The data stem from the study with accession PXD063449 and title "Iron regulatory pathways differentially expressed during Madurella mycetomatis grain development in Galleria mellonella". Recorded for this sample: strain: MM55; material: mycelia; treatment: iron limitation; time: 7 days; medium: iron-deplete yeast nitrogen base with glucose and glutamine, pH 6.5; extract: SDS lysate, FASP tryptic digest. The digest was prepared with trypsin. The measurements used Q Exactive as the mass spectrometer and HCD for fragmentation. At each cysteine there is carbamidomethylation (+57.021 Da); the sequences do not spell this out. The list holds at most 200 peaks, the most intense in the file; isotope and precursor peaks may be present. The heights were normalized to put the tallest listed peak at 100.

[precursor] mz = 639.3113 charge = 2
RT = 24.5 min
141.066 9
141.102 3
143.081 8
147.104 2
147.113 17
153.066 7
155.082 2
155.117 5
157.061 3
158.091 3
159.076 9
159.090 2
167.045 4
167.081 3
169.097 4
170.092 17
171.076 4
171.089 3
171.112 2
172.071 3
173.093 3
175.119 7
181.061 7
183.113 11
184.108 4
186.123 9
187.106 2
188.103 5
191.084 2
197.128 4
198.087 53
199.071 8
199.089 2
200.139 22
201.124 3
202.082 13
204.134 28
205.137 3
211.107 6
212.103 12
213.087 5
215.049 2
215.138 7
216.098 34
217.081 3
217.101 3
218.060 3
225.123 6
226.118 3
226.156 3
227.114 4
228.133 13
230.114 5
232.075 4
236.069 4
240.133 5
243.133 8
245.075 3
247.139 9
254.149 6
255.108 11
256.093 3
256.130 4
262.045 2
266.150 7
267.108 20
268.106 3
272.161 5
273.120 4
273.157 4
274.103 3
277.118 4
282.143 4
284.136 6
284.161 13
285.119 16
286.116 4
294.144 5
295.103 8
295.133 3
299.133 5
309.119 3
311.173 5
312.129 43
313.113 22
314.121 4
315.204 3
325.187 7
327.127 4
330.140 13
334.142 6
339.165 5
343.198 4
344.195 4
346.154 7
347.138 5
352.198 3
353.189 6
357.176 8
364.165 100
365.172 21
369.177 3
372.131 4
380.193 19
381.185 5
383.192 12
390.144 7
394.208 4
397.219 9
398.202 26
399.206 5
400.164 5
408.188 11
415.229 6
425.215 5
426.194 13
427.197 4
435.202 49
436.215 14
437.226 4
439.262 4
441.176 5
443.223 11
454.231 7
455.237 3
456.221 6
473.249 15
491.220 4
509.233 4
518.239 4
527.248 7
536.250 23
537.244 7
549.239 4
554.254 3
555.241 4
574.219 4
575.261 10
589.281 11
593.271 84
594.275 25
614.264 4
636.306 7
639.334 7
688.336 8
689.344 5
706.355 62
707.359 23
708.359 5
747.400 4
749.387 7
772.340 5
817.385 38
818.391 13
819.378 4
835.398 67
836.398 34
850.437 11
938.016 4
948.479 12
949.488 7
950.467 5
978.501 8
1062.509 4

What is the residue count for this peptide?
It has 13 residues.

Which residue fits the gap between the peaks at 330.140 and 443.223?
A difference of 113.083 is observed; it matches leucine or isoleucine (L/I), residue mass 113.084.

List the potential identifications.
* GGTNIELGTACGK | 99%

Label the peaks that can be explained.
364.165 y3, 593.271 y6, 835.398 y8, 706.355 y7, 198.087 b3-H2O, 435.202 y4, 312.129 b4-H2O, 817.385 y8-H2O, 836.398 y8 isotope, 216.098 b3, 204.134 y2, 594.275 y6 isotope, 707.359 y7 isotope, 536.250 y5, 200.139 internal NI-CO, 313.113 b4-NH3, 147.113 y1, 228.133 internal NI, 426.194 b5-NH3, 330.140 b4, 818.391 y8-H2O isotope, 948.479 y9, 212.103 internal GTA-H2O, 443.223 b5, 255.108 internal GTN-H2O, 575.261 y6-H2O, 159.076 internal GT, 186.123 y2-H2O, 141.066 internal GT-H2O, 357.176 internal NIE, 243.133 internal IE, 949.488 y9 isotope, 346.154 y3-H2O, 390.144 internal GTAC, 215.138 internal IE-CO, 225.123 internal IE-H2O, 254.149 internal LGT-H2O, 415.229 a5, 425.215 b5-H2O, 188.103 a3, 272.161 internal LGT, 708.359 y7 2nd isotope, 230.114 internal GTA, 347.138 y3-NH3, 339.165 internal NIE-H2O, 273.120 internal GTN, 232.075 internal AC, 427.197 b5-NH3 isotope, 555.241 b6-NH3, 518.239 y5-H2O, 343.198 internal LGTA, 554.254 b6-H2O, 173.093 internal TA, 205.137 y2 isotope, 218.060 internal CG, 217.101 b3 isotope, 199.089 b3-H2O isotope, 171.112 internal LG, 187.106 y2-NH3, 155.082 internal TA-H2O

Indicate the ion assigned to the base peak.
The ion observed at m/z 364.165 is y3. It represents the last 3 residues (CGK), charge 1+.

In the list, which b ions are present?
b3, b4 and b5.

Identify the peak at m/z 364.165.
m/z: 364.165 | Ion: y3 | Description: the last 3 residues (CGK), charge 1+